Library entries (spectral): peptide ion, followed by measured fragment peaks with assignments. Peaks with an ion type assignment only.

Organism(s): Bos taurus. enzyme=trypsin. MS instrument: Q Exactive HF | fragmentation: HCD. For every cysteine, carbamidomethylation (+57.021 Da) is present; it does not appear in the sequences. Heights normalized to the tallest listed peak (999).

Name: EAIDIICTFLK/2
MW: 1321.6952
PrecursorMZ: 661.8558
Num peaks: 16
147.11 196 y_1
173.09 450 a_2
183.08 331 b_2-H2O
201.09 733 b_2
201.12 274 internal ID-CO
229.12 376 internal ID
296.16 152 b_3-H2O
342.20 113 internal IDI
411.19 491 b_4-H2O
429.20 175 b_4
524.27 126 b_5-H2O
668.34 598 y_5
781.43 999 y_6
894.51 258 y_7
1009.54 774 y_8
1122.62 277 y_9
How sure: 99%